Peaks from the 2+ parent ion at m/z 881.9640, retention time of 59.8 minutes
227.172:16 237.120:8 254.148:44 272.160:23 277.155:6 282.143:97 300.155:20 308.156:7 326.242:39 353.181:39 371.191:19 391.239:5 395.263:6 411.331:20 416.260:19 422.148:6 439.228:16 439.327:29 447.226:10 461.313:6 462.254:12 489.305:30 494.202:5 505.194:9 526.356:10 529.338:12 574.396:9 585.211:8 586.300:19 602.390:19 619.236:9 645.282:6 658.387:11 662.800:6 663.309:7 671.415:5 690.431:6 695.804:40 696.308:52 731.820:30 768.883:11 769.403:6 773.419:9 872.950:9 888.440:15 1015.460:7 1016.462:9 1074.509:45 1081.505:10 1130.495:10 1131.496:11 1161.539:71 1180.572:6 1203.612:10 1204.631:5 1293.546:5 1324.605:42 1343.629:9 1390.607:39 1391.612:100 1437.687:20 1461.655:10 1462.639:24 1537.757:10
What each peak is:
227.172,b2
326.242,b3
411.331,a4
416.260,y3
439.327,b4
489.305,int. LVLY
529.338,y4
574.396,a5
602.390,b5
658.387,y5
662.800,y11++
671.415,b6-H2O
768.883,y13++
773.419,y6
872.950,precursor-H2O++
888.440,y7
1074.509,y9
1161.539,y10
1324.605,y11
1437.687,y12
Rank 1: LLVLYSGEDDELLQR (prob. 0.99)
Modified residues: none
Mass error: -0.8 ppm
Share of listed intensity explained: 35%
Cleavages seen: 10 of 14
From protein: Protein unc-45 homolog A (UNC45A, Q9H3U1)
Residues: 822-836
Protein's organism: Homo sapiens
Neutral mass: 1761.913 Da
Stretches of unproven order: G7-E8, L13-R15

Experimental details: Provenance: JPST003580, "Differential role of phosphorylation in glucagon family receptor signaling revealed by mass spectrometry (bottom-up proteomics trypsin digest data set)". Sample organism: Homo sapiens. Conditions of this sample: strain: FreeStyle 293-F; material: cells; treatment: biotinylated GCGR agonist; dose: 1 µM; time: 10 min. Digestion: trypsin.